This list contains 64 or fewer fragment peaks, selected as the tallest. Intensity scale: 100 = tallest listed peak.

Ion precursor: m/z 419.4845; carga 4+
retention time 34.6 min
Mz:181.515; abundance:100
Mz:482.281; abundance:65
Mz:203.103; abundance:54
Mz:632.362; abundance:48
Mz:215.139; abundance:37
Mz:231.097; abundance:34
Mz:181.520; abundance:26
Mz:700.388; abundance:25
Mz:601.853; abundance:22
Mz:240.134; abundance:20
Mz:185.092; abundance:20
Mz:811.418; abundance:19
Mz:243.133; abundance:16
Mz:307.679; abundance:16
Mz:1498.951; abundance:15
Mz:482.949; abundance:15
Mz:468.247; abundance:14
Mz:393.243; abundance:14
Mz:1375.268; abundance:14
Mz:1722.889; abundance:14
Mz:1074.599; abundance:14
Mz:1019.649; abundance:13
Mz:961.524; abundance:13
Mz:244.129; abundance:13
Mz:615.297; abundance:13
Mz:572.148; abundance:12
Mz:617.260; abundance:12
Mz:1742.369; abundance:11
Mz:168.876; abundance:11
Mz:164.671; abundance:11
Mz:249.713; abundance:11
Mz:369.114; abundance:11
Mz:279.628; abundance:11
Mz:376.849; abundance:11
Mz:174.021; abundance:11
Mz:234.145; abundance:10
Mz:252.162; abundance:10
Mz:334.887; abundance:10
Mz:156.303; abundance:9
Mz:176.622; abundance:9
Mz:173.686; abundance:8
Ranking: {"TELEKIDTLEDKIK": "fairly confident, 90%"}
PTMs: none; Molecular formula: C73H127N17O27; Calculated mass: 1673.9087 Da; Error: +0.1 ppm; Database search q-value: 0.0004; Source protein: Intraflagellar transport protein 74 (IFT74, Q6RCE1); Protein positions: 497-510; Measured neutral mass: 1673.909 Da; Residues whose order the peaks leave open: T1-E2, L3-E4, D7-L9, D11-K14
Interpreted peaks: 203.103: a2 | 231.097: b2 | 252.162: y4^2 | 307.679: y5-18^2 | 482.281: y12^3 | 601.853: y10^2 | 632.362: y5 | 811.418: b7-18 | 961.524: y8 | 1074.599: y9

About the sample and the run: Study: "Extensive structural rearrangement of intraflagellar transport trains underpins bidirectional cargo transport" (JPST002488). The sample comes from Chlamydomonas reinhardtii. Sample conditions: strain: CC-4422 (dhc1b-3, mt+); genotype: dhc1b-3 temperature-sensitive dynein-2 heavy chain mutant; material: cilia; treatment: 34 °C for 10 hours, in situ DSSO cross-linking; medium: Tris-acetate-phosphate (TAP); extract: DSSO cross-linked peptides, size exclusion chromatography fraction; fraction: SEC C4. Peptides were produced with trypsin as the protease. Source instrument: Orbitrap Eclipse.